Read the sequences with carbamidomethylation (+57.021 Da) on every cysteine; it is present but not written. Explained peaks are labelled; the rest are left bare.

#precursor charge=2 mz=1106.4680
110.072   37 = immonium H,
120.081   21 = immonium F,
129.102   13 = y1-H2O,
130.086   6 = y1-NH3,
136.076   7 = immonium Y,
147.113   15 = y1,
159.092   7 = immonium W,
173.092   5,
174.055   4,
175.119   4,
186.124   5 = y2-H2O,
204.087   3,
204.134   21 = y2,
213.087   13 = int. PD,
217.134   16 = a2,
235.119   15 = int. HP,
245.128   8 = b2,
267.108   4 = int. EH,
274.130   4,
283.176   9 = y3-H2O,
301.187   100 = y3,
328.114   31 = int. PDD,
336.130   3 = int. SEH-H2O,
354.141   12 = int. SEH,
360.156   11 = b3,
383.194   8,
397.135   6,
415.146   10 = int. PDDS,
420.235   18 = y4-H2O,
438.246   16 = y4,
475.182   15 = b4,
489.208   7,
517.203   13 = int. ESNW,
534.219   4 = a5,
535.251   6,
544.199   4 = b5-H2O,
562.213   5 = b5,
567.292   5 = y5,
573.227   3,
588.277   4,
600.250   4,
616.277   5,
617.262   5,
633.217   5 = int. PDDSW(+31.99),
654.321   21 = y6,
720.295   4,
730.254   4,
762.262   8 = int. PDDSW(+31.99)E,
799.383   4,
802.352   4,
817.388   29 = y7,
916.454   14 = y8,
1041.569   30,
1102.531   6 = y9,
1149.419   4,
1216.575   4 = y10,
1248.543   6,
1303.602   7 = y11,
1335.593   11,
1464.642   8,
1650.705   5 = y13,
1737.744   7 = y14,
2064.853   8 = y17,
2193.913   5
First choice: FPDDSW(+31.99)ESNWVYSEHPGK
Estimated probability: 0.65
Observed mass: 2210.921 Da

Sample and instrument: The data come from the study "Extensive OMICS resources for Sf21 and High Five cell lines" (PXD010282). The study's record names Spodoptera frugiperda and Trichoplusia ni. Recorded for this sample: strain: Sf21; material: cells; extract: tryptic peptides, high pH reversed-phase prefractionated; method: MaxQuant Andromeda peak list, HCD FTMS. Digestion was done with trypsin. Note that fragments of known charge are reported as if singly charged.